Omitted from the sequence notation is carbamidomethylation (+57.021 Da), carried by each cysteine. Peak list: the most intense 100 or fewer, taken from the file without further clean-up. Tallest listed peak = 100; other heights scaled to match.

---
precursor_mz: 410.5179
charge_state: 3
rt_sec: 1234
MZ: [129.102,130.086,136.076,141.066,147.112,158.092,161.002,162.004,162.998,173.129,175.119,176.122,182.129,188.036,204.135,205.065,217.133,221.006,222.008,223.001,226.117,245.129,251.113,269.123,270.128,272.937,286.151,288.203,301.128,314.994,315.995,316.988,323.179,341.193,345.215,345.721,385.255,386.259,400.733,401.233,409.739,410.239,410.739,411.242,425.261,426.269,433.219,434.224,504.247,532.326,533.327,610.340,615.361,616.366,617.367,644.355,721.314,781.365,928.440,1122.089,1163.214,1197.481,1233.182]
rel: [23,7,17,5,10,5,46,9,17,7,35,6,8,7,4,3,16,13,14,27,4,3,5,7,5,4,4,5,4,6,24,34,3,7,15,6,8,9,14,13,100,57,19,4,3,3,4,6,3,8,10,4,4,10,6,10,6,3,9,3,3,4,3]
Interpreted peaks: y1 at 147.112, y2 at 204.135, y3 at 341.193, y4 at 504.247, y6 at 781.365, y7 at 928.440, b2 at 205.065, y1-H2O at 129.102, y1-NH3 at 130.086, b2-CH4SO at 141.066, Imm-Y at 136.076
Possible sequences:
  GM[+15.9949]PFNYYHGK (90%)
Modifications: oxidation on M2; Chemical formula: C57H76N14O15S; Monoisotopic mass: 1228.5335 Da; Mass error: -1.3 ppm; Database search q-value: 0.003; Neutral mass: 1228.532 Da; Stretches of unproven order: G1-M2, N5-Y6

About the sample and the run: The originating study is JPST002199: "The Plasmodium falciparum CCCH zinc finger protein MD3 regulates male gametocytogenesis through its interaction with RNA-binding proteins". Experimental condition: organism: Plasmodium falciparum. Proteolysis: trypsin. Fragmentation | HCD.